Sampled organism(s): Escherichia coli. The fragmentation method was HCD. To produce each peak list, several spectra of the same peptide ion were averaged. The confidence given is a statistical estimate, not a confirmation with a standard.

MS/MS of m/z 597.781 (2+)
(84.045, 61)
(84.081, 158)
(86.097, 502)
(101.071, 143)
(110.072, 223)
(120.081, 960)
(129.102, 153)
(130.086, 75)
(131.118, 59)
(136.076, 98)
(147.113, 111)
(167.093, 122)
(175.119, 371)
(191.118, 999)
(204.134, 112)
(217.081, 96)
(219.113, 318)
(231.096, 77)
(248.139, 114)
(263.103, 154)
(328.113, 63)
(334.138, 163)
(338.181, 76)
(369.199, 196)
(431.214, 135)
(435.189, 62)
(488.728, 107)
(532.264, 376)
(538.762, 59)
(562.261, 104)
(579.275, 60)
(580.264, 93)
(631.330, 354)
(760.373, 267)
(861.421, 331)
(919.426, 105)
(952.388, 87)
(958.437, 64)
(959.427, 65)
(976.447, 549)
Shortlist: {"AFDTEVYH[Carbamidomethyl]R": "very strong, 99%"}
Modifications: carbamidomethylation on H8; Matched intensity: 75%; Protein: 3-isopropylmalate dehydrogenase (leuB, P30125); Position in protein: 161-169; Organism: Escherichia coli
Assigned peaks:
m/z 191.118: a2
m/z 120.081: Imm-F
m/z 976.447: y7
m/z 532.264: y3
m/z 175.119: y1
m/z 631.330: y4
m/z 861.421: y6
m/z 219.113: b2
m/z 760.373: y5
m/z 110.072: Imm-H
m/z 369.199: y2
m/z 334.138: b3
m/z 263.103: int. FD
m/z 431.214: y6++
m/z 488.728: y7++
m/z 562.261: y8++
m/z 136.076: Imm-Y
m/z 217.081: int. DT
m/z 231.096: int. TE
m/z 959.427: y7-NH3
m/z 958.437: y7-H2O
m/z 435.189: b4
m/z 84.045: Imm-E-H2O